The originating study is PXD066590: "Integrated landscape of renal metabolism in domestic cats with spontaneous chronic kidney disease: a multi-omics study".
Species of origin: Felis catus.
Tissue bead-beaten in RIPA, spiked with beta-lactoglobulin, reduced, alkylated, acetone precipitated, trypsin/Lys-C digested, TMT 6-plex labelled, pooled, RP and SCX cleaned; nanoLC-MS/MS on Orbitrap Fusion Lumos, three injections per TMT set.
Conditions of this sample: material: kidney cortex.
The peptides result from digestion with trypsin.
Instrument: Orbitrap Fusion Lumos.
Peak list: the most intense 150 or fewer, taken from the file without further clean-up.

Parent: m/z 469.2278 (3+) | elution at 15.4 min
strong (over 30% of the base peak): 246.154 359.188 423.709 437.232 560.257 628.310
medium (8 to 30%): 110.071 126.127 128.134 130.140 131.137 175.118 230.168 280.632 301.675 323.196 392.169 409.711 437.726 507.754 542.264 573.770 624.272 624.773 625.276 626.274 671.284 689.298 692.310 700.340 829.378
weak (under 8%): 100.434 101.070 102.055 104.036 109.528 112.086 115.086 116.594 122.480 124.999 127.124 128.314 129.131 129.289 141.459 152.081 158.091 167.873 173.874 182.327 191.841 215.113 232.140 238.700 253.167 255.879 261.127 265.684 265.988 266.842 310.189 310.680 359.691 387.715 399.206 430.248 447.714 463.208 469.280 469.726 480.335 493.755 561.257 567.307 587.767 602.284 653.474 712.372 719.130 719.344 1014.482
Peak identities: 175.12 y1 +R | 232.14 y2 +G | 392.17 y3 +C(+57.02) | 463.21 y4 +A | 560.26 y5 +P | 280.63 y5^2 | 689.30 y6 +E | 301.68 b3^2 +(+229.16)-TRD | 359.19 b4^2 +D | 423.71 b5^2 +E | 507.75 b7^2 +PA | 587.77 b8^2 +C(+57.02) | 158.09 y1-NH3 | 215.11 y2-NH3 | 671.28 y6-H2O | 700.34 b4-NH3 | 829.38 b5-NH3 | 102.06 E immonium | 112.09 R-NH3 immonium | 230.17 intact tag | 126.13 reporter | 127.12 reporter | 128.13 reporter | 129.13 reporter | 130.14 reporter | 131.14 reporter | 359.69 b4^2 M+1 | 561.26 y5 M+1
Best hit: (+229.16)-TRDDEPAC(+57.02)GR
Match probability: 99%
Close rivals: none found
PTMs: a TMT 6/10/11-plex tag on the N-terminus and carbamidomethylation on C8 | Mass error: -0.2 ppm | Matched intensity: 51% | Protein match: Adipocyte plasma membrane-associated protein (APMAP, A0ABI7VY13) | Species: Felis catus